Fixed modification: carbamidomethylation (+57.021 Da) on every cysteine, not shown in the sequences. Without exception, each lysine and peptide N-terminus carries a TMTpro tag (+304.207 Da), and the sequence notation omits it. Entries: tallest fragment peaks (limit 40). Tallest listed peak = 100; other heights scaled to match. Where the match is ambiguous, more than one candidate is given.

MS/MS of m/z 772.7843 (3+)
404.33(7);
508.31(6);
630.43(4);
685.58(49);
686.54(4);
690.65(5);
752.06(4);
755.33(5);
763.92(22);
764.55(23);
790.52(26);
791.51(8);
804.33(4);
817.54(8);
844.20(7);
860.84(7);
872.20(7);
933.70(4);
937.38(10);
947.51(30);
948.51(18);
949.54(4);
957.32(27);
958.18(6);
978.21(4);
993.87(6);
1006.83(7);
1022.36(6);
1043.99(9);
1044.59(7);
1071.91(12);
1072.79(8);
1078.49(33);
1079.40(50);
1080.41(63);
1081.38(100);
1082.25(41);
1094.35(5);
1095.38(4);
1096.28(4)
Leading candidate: VGLTDFKPGYWIGVR
Probability correct: 99%
Close rivals: none in contention
Calculated monoisotopic mass: 2315.3287 Da
Precursor error: +1.0 ppm
Intensity explained: 37%
Backbone bonds with an ion: 9 of 14
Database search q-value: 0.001
Protein: Tubulin-folding cofactor B (TBCB, Q99426)
Residues: 182-196
Taxon: Homo sapiens
Termini: one end was not made by the enzyme
Residues whose order the peaks leave open: G2-L3, T4-D5, P8-Y10, W11-I12
Assigned peaks: 630.43 -> y5, 947.51 -> y8, 690.65 -> y9^2, 763.92 -> y10^2, 872.20 -> y12^2, 957.32 -> y14^2, 404.33 -> b1, 790.52 -> b5, 685.58 -> b7^2, 844.20 -> b10^2, 993.87 -> b12^2, 1022.36 -> b13^2, 1071.91 -> b14^2, 937.38 -> b11^2 or b6, 791.51 -> b5 13C, 948.51 -> y8 13C

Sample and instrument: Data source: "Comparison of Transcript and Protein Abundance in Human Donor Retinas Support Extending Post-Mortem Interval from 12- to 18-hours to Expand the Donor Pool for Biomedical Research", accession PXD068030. This sample is of Homo sapiens origin. Experimental condition: material: retina (macular punch inferior to fovea); mixed in multiplex: post-mortem interval 12 h and 18 h, 7 donors; fraction: high pH fraction 40% acetonitrile. The peptides result from digestion with trypsin. Fragmentation: CID; instrument: Orbitrap Eclipse. Low-resolution MS/MS; allow 0.5 m/z on fragment masses.